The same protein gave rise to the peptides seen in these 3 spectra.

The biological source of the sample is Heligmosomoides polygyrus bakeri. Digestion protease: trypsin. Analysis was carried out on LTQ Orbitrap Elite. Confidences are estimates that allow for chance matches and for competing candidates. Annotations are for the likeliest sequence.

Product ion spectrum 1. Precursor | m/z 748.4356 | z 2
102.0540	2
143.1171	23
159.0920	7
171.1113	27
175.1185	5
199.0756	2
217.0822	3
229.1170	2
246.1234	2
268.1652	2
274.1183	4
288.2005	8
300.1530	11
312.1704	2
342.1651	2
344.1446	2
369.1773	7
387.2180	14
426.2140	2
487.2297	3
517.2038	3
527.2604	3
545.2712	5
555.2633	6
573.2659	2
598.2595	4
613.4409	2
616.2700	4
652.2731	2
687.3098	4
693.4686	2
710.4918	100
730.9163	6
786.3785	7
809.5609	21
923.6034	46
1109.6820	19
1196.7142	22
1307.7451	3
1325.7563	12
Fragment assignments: 175.12 -> y1 +R, 288.20 -> y2 +I, 613.44 -> y5 +LLV, 710.49 -> y6 +P, 809.56 -> y7 +V, 923.60 -> y8 +N, 1109.68 -> y9 +W, 1196.71 -> y10 +S, 1325.76 -> y11 +E, 171.11 -> b2 +AV, 300.15 -> b3 +E, 573.27 -> b5 +SW, 687.31 -> b6 +N, 786.38 -> b7 +V, 693.47 -> y6-NH3, 1307.75 -> y11-H2O, 369.18 -> b4-H2O, 143.12 -> a2, 545.27 -> a5, 217.08 -> internal ES, 229.12 -> internal VE, 246.12 -> internal SW-CO, 274.12 -> internal SW, 487.23 -> internal SWNV, 517.20 -> internal ESWN, 102.05 -> immonium E, 159.09 -> immonium W
Rank 1: AVESWNVPLLVIR
Estimated probability: 0.99

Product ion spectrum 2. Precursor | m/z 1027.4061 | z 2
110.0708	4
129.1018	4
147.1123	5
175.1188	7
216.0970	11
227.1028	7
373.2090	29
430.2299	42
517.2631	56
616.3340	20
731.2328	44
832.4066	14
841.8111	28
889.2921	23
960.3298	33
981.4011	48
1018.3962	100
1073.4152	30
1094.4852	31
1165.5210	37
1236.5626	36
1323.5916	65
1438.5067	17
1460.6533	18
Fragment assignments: 147.11 -> y1 +K, 373.21 -> y3 +PE, 430.23 -> y4 +G, 517.26 -> y5 +S, 616.33 -> y6 +V, 832.41 -> y8 +SE, 981.40 -> y9 +C[Methylthio], 1094.49 -> y10 +I, 1165.52 -> y11 +A, 1236.56 -> y12 +A, 1323.59 -> y13 +S, 1460.65 -> y14 +H, 216.10 -> b2 +SQ, 889.29 -> b8, 960.33 -> b9 +A, 1073.42 -> b10 +I, 129.10 -> y1-H2O, 1018.40 -> parent-H2O++, 227.10 -> internal PE, 110.07 -> immonium H
Rank 1: SQNDC[Methylthio]HSAAIC[Methylthio]SEVSGPEK
Estimated probability: 0.99

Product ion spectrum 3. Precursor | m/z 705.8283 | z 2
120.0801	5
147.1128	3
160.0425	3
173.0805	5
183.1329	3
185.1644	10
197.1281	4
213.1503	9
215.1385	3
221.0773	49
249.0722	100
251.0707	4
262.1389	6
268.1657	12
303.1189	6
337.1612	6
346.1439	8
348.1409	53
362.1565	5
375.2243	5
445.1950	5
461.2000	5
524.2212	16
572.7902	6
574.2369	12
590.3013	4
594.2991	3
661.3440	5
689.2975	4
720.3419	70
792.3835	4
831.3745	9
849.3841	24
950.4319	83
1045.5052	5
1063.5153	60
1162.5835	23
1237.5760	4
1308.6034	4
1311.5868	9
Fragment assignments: 147.11 -> y1 +K, 262.14 -> y2 +D, 375.22 -> y3 +L, 524.22 -> y4 +C[Methylthio], 720.34 -> y6 +PV, 849.38 -> y7 +E, 950.43 -> y8 +T, 1063.52 -> y9 +L, 1162.58 -> y10 +V, 1311.59 -> y11 +C[Methylthio], 249.07 -> b2 +VC[Methylthio], 348.14 -> b3 +V, 831.37 -> y7-H2O, 1045.51 -> y9-H2O, 572.79 -> y10-H2O++, 221.08 -> a2, 197.13 -> internal PV, 215.14 -> internal LT, 362.16 -> internal C[Methylthio]VL, 574.24 -> internal PVC[Methylthio]LD
Rank 1: VC[Methylthio]VLTEPVC[Methylthio]LDK
Estimated probability: 0.99

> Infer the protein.
VWFA domain-containing protein (HPBE_LOCUS5306, A0A3P8AHZ4).